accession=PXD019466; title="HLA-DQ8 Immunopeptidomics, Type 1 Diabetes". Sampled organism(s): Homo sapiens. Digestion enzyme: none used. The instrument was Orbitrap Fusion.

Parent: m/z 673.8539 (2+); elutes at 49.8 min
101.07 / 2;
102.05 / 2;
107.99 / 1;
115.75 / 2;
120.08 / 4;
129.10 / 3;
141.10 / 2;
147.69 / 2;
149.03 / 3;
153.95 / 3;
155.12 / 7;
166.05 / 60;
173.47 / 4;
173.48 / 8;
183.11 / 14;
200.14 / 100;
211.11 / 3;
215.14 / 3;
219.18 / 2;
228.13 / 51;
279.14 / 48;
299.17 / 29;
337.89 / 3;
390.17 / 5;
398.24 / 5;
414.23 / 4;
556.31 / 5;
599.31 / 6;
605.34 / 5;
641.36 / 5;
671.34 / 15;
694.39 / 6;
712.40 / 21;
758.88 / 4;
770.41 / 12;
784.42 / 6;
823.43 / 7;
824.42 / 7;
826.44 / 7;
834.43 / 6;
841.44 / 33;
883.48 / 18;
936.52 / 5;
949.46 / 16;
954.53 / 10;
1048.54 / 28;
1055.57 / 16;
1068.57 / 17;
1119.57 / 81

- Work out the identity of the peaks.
  102.05 E immonium | 166.05 y(1) | 200.14 a(2) | 211.11 b(2)-NH3 | 215.14 y(2)-CH4SO | 228.13 b(2) | 279.14 y(2) | 299.17 b(3) | 390.17 y(3)-H2O | 398.24 b(4) | 414.23 int AVDK | 641.36 b(6) | 694.39 b(7)-H2O | 712.40 b(7) | 826.44 b(8) | 834.43 y(7) | 949.46 y(8) | 1048.54 y(9) | 1055.57 y(10)-CH4SO | 1068.57 b(10) | 1119.57 y(10)

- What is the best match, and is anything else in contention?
  NIAVDKANLEIM(ox)
How sure: 99%
Other contenders: nothing close

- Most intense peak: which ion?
  m/z: 200.14 | Ion: a(2) | Description: the first 2 residues (NI), charge 1+, minus CO

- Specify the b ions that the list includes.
  b2, b3, b4, b6, b7, b8 and b10.

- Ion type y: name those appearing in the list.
  y1, y2, y7, y8, y9 and y10.